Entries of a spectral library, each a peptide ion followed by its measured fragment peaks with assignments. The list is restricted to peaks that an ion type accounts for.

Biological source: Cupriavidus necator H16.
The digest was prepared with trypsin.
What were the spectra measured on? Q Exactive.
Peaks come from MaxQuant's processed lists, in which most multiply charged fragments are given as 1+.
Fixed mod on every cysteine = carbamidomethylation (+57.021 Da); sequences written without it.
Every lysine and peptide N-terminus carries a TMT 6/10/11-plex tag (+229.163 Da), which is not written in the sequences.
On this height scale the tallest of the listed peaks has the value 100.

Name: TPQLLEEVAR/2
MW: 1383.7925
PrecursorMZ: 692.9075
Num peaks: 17
101.072 15 imm. Q
102.056 12 imm. E
112.088 10 imm. R-NH3
158.093 14 y1-NH3
175.120 60 y1
229.131 8 y2-NH3
230.171 100 whole tag
303.225 31 a1
331.220 43 b1
339.205 10 int PQL
345.226 10 y3
474.269 12 y4
669.415 20 b4
782.500 8 b5
829.478 8 y7
1040.587 15 b7
1054.592 64 y9
Est. probability: 0.90

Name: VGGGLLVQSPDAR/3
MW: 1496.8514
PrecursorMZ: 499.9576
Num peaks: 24
101.072 11 imm. Q
112.088 7 imm. R-NH3
158.093 13 y1-NH3
175.120 51 y1
213.088 9 int PD
229.130 7 y2-NH3
229.623 11 y4^2
230.171 50 whole tag
246.157 82 y2
301.245 9 a1
329.241 15 b1
361.184 6 y3
441.211 8 y4-NH3
458.238 16 y4
545.269 26 y5
585.394 46 a5
613.389 100 b5
655.318 11 y6-H2O
656.300 11 y6-NH3
673.327 31 y6
698.477 11 a6
726.473 59 b6
772.396 16 y7
825.542 6 b7
Est. probability: 0.99

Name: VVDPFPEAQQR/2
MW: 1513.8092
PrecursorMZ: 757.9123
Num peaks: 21
101.072 6 imm. Q
112.088 6 imm. R-NH3
120.082 9 imm. F
158.093 7 y1-NH3
175.120 30 y1
227.104 8 int PE
230.172 88 whole tag
298.141 7 int PEA
301.245 23 a1
329.240 32 b1
428.309 9 b2
502.275 13 y4
543.336 59 b3
711.344 6 y6-NH3
728.370 8 y6
787.457 14 b5
955.465 6 y8-NH3
972.492 100 y8
1087.519 5 y9
1186.593 6 y10
1514.826 64 p
Est. probability: 0.99

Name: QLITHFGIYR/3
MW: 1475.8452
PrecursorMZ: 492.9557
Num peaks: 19
110.072 100 imm. H
112.088 8 imm. R-NH3
120.082 29 imm. F
136.077 22 imm. Y
158.093 10 y1-NH3
175.120 35 y1
230.172 44 whole tag
321.158 12 y2-NH3
330.235 5 a1
358.231 36 b1
443.321 5 a2
471.316 50 b2
508.291 30 y4
584.400 23 b3
655.359 40 y5
667.437 13 b4-H2O
685.448 29 b4
792.419 18 y6
893.466 7 y7
Est. probability: 0.99

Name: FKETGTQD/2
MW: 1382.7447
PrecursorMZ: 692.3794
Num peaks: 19
101.072 4 imm. Q
120.081 7 imm. F
230.171 41 whole tag
244.094 4 y2-H2O
245.078 4 y2-NH3
377.240 4 b1
683.379 6 p-H2O^2
835.547 5 a3
863.543 17 b3
936.595 6 a4
964.591 8 b4
1007.518 3 y7
1021.611 10 b5
1094.663 16 a6
1122.659 10 b6
1222.725 12 a7
1232.706 3 b7-H2O
1250.717 12 b7
1383.755 100 p
Est. probability: 0.99